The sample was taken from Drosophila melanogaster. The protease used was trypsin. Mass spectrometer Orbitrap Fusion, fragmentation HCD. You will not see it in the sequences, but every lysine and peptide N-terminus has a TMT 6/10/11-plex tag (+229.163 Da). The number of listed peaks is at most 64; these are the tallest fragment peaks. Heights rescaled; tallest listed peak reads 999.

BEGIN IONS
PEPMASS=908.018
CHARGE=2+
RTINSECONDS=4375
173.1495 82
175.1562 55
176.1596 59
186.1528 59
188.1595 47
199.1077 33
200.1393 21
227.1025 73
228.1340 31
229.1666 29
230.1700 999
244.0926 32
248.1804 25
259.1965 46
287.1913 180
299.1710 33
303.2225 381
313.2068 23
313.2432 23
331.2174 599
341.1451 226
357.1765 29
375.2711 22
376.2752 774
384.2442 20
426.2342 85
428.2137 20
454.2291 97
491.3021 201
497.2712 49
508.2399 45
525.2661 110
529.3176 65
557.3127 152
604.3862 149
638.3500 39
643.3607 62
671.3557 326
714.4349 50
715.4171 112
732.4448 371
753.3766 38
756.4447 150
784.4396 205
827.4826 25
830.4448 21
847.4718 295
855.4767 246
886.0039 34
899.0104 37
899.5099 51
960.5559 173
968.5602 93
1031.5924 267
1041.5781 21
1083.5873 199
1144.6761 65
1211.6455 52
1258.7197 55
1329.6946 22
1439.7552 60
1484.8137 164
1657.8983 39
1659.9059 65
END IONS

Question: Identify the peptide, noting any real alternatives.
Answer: TPENIAIDQLDK (confidence 99%)

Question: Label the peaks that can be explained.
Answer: 199.1077 internal-PE-CO, 200.1393 internal-NI-CO, 227.1025 internal-PE, 228.1340 internal-NI, 230.1700 cleaved tag, 244.0926 internal-EN, 299.1710 internal-NIA, 303.2225 a1, 331.2174 b1, 341.1451 internal-PEN, 357.1765 internal-ENI, 376.2752 y1, 428.2137 internal-ENIA, 454.2291 internal-PENI, 491.3021 y2, 525.2661 internal-PENIA, 529.3176 a3, 557.3127 b3, 604.3862 y3, 638.3500 internal-PENIAI, 643.3607 a4, 671.3557 b4, 714.4349 y4-H2O, 715.4171 y4-NH3, 732.4448 y4, 756.4447 a5, 784.4396 b5, 827.4826 a6, 830.4448 y5-NH3, 847.4718 y5, 855.4767 b6, 899.0104 p-H2O(2+), 899.5099 p-NH3(2+), 960.5559 y6, 968.5602 b7, 1031.5924 y7, 1083.5873 b8, 1144.6761 y8, 1211.6455 b9, 1258.7197 y9, 1439.7552 b11, 1484.8137 y11